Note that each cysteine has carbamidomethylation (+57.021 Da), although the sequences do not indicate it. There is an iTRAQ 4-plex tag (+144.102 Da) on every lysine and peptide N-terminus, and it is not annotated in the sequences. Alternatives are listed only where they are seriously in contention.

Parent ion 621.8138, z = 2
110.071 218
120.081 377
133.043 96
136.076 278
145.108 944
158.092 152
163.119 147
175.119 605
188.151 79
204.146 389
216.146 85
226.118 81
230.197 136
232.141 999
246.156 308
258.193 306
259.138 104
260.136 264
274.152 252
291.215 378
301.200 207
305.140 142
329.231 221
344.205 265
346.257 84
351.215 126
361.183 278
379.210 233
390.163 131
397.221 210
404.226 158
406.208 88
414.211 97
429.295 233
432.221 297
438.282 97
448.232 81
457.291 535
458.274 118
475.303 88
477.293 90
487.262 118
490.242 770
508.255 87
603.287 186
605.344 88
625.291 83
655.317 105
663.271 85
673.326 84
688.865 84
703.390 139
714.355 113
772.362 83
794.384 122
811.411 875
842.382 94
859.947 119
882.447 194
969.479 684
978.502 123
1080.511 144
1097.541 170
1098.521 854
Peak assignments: 120.08 is imm. F, 145.11 is cleaved tag, 158.09 is y1-NH3+, 175.12 is y1+, 226.12 is int. APG, 246.16 is a1+, 259.14 is y2-NH3+, 274.15 is b1+, 361.18 is b2+, 404.23 is a3+, 406.21 is y7++, 414.21 is b3-H2O+, 432.22 is b3+, 655.32 is b6-H2O+, 673.33 is b6+, 714.36 is y6+, 794.38 is y7-NH3+, 811.41 is y7+, 882.45 is y8+, 969.48 is y9+
Proposed peptide: ESAPGSFFTR, 0.99
Mods: only the fixed ones
Molecular formula: C53[13C]3H83N14[15N]O17
Precursor mass error: -2.6 ppm
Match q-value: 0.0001
Protein: FAD-dependent oxidoreductase domain-containing protein 2 (Foxred2, Q3USW5)
Location: 53-62
Observed mass: 1241.613 Da

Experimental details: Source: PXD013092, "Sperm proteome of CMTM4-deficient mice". The sample material stems from Mus musculus. The proteins were cleaved with trypsin. MS/MS acquired on Q Exactive.